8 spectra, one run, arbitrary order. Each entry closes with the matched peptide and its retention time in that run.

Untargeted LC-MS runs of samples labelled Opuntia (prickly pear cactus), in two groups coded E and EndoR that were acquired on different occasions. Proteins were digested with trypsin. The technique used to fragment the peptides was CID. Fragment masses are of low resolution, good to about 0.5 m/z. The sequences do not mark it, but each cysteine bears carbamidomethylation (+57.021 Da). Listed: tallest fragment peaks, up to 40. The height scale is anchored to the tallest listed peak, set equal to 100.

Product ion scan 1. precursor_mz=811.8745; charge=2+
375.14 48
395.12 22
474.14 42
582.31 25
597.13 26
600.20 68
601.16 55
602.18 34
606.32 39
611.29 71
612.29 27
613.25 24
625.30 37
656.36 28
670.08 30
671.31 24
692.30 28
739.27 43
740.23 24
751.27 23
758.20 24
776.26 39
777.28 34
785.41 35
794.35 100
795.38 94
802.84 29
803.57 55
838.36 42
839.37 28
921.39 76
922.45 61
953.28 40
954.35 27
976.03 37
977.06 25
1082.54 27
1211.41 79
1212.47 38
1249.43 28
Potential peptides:
1. [Gln->pyro-Glu]-QEATQEDVQHVAER, probability 0.99
Assigned peaks: 611.29 = y5, 375.14 = y3, 739.27 = y6, 838.36 = y7, 474.14 = y4, 953.28 = y8, 670.08 = b6, 802.84 = precursor-H2O^2, 839.37 = y7+i, 656.36 = y11^2, 692.30 = y12^2, 612.29 = y5+i, 954.35 = y8+i, 1082.54 = y9, 740.23 = y6+i, 395.12 = b4-H2O
RT (min): 31.3

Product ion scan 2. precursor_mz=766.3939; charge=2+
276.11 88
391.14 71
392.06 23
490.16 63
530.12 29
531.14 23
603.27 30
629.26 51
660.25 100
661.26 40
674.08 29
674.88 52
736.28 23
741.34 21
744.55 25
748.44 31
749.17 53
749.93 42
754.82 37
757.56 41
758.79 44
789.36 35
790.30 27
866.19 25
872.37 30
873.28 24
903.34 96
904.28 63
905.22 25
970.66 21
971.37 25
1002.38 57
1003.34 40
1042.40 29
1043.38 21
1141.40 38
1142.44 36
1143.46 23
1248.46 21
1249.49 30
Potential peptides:
1. IAVDMVNEGIVDTR, probability 0.99
Assigned peaks: 660.25 = y6, 903.34 = y8, 276.11 = y2, 391.14 = y3, 490.16 = y4, 904.28 = y8+i, 1002.38 = y9, 629.26 = b6, 757.56 = precursor-H2O^2, 661.26 = y6+i, 1003.34 = y9+i, 1141.40 = b11, 789.36 = y7, 872.37 = b8, 603.27 = y5, 1042.40 = b10, 530.12 = b5, 392.06 = y3+i, 1043.38 = b10+i, 1248.46 = y11
RT (min): 54.1

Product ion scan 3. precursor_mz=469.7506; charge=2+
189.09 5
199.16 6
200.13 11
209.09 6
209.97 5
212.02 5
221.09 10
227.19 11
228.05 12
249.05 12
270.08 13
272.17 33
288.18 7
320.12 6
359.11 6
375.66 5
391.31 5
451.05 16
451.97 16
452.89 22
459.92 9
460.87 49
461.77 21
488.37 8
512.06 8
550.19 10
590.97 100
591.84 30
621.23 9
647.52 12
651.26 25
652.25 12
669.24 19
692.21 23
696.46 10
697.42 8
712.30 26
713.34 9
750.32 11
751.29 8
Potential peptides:
1. STVYEALR, probability 0.98
Assigned peaks: 460.87 = precursor-H2O^2, 651.26 = y5 or b6, 451.05 = b4, 270.08 = b3-H2O or y2-H2O, 750.32 = y6, 488.37 = y4, 359.11 = y3, 375.66 = y6^2, 189.09 = b2
RT (min): 31.4

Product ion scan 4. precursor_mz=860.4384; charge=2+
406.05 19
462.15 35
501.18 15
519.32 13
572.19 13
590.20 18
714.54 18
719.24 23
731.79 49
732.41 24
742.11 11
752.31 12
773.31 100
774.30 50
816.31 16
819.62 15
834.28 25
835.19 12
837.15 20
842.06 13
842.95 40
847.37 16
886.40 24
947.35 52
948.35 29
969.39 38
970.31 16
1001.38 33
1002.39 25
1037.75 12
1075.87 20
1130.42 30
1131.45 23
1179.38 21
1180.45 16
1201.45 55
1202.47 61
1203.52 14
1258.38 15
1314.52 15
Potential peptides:
1. EYLIAEDLPDVDISK, probability 0.99
Assigned peaks: 773.31 = y7, 1201.45 = y11, 947.35 = b8, 774.30 = y7+i, 462.15 = y4, 1001.38 = y9, 1130.42 = y10, 948.35 = b8+i, 834.28 = b7, 1002.39 = y9+i, 886.40 = y8, 719.24 = b6, 1131.45 = y10+i, 406.05 = b3, 590.20 = b5, 714.54 = y13^2, 816.31 = b7-H2O, 1314.52 = y12, 501.18 = b4-H2O, 1258.38 = b11, 572.19 = b5-H2O, 835.19 = b7+i
RT (min): 68.7

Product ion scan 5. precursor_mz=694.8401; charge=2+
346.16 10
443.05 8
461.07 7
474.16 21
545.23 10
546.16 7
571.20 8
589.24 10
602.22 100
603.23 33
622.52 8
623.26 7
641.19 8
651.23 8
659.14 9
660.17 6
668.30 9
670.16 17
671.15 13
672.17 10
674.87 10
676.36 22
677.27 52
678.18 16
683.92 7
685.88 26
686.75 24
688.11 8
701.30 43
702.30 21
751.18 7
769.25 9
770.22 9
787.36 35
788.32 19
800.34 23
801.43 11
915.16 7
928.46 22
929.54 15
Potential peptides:
1. GSGCVQVVGAQGNR, probability 0.99
Assigned peaks: 602.22 = y6, 701.30 = y7, 787.36 = b8, 603.23 = y6+i, 685.88 = precursor-H2O^2, 800.34 = y8, 928.46 = y9, 702.30 = y7+i, 474.16 = y4, 788.32 = b8+i, 670.16 = b7-H2O, 929.54 = y9+i, 801.43 = y8+i, 545.23 = y5, 346.16 = y3, 589.24 = b6, 769.25 = b8-H2O, 688.11 = b7, 443.05 = b5-H2O, 571.20 = b6-H2O, 461.07 = b5, 623.26 = y12^2
RT (min): 23.4

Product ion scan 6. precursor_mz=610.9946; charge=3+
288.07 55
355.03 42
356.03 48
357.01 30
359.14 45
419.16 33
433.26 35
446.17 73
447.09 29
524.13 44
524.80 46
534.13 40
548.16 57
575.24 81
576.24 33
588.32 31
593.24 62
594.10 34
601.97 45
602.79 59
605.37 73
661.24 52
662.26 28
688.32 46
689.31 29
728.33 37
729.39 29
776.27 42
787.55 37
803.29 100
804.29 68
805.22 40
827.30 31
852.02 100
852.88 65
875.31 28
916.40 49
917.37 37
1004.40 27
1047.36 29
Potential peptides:
1. KEDLELVEDVLDSAKK, probability 0.99
Assigned peaks: 852.02 = y15^2, 548.16 = y5, 661.24 = y6, 787.55 = y14^2, 728.33 = b6, 433.26 = y4, 827.30 = b7, 662.26 = y6+i, 875.31 = y8, 1004.40 = y9
RT (min): 61.1

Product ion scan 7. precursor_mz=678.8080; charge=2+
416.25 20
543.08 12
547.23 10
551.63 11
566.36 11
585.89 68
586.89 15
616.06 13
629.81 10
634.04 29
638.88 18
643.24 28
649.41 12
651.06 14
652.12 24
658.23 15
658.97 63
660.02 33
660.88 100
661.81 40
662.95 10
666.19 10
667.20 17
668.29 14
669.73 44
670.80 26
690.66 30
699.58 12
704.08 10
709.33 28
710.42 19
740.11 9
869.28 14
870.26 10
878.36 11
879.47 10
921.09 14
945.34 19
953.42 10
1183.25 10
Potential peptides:
1. SVYEDESMQIR, probability 0.95
Assigned peaks: 585.89 = y9^2, 669.73 = precursor-H2O^2, 416.25 = y3, 878.36 = y7, 547.23 = y4
RT (min): 37.3

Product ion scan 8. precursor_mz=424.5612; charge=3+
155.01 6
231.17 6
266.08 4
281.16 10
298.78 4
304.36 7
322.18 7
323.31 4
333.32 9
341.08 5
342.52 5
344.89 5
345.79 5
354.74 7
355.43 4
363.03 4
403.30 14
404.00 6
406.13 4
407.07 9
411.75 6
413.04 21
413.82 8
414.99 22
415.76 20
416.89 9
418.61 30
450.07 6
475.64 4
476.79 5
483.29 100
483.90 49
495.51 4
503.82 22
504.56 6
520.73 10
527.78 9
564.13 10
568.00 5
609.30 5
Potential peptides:
1. KHPMLTNQFR, probability 0.98
Assigned peaks: 418.61 = precursor-H2O^3, 503.82 = y8^2, 564.13 = y4, 333.32 = y5^2, 354.74 = b6^2, 322.18 = y2, 450.07 = y3, 411.75 = b7^2, 266.08 = b2, 363.03 = b3, 475.64 = b8^2
RT (min): 22.2